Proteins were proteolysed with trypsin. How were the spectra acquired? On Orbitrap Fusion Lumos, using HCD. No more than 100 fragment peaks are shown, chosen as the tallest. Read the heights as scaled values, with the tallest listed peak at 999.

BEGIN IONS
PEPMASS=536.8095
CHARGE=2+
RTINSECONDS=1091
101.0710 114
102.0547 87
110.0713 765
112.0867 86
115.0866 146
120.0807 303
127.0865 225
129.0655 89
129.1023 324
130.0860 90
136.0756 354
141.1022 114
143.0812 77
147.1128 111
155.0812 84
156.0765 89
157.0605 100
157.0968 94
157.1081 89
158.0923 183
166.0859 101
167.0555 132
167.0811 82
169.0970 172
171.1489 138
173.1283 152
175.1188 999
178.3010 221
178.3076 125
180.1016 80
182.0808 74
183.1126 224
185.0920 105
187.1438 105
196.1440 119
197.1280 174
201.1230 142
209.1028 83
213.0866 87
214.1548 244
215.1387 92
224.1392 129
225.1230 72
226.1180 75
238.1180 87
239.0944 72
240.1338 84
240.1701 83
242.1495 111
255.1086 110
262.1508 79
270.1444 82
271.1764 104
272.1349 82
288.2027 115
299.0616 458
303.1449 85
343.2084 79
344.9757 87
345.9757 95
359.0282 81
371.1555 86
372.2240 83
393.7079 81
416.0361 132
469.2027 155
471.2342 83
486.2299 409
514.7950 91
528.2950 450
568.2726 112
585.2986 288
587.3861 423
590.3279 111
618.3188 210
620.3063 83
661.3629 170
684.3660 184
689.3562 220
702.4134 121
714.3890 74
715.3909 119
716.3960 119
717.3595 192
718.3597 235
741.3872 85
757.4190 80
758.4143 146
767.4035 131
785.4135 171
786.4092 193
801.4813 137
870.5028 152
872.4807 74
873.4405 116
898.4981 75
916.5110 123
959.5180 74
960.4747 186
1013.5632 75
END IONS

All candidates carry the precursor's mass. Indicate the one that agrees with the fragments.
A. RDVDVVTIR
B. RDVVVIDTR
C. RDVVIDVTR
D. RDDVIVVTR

Candidate A, RDVDVVTIR. Matches among the b and y ions: 12 for A, 6 for B, 6 for C and 7 for D.

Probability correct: 99%
Peak annotations: 175.12 [y1]; 288.20 [y2]; 587.39 [y5]; 702.41 [y6]; 801.48 [y7]; 916.51 [y8]; 272.13 [b2]; 486.23 [b4]; 585.30 [b5]; 684.37 [b6]; 785.41 [b7]; 898.50 [b8]; 157.11 [y1-H2O]; 158.09 [y1-NH3]; 271.18 [y2-NH3]; 372.22 [y3-NH3]; 255.11 [b2-NH3]; 469.20 [b4-NH3]; 568.27 [b5-NH3]; 767.40 [b7-H2O]; 343.21 [a3]; 757.42 [a7]; 870.50 [a8]; 528.30 [parent-NH3 2+]; 112.09 [imm. R-NH3]